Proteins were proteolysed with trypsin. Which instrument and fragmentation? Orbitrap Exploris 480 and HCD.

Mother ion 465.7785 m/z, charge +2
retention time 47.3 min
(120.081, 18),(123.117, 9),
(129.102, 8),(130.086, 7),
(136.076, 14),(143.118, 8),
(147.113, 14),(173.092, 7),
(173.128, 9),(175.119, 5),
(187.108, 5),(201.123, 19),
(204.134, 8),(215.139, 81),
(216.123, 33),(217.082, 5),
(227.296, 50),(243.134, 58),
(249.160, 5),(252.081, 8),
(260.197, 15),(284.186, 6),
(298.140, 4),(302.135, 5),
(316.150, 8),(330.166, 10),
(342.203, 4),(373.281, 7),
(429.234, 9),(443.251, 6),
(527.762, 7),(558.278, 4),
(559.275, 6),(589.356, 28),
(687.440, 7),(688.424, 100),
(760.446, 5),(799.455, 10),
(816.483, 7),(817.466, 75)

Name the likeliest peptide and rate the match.
IEVSQ[Deamidated]LLK
Confidence: 95%

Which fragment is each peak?
147.113 -> y1, 260.197 -> y2, 373.281 -> y3, 589.356 -> y5, 688.424 -> y6, 817.466 -> y7, 243.134 -> b2, 342.203 -> b3, 429.234 -> b4, 558.278 -> b5, 129.102 -> y1-H2O, 130.086 -> y1-NH3, 799.455 -> y7-H2O, 215.139 -> a2, 187.108 -> internal VS, 217.082 -> internal SQ[Deamidated], 298.140 -> internal EVS-H2O, 316.150 -> internal EVS, 330.166 -> internal SQ[Deamidated]L, 443.251 -> internal SQ[Deamidated]LL

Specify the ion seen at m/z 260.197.
The ion y2 gives the peak at m/z 260.197; it corresponds to the last 2 residues (LK), charge 1+.

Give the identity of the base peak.
The ion observed at m/z 688.424 is y6. It represents the last 6 residues (VSQLLK), charge 1+.

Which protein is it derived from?
Leukocyte surface antigen CD47 (CD47, Q08722), residues 86 to 93 (other genes whose proteins hold it: 1).

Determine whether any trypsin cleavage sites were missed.
None present.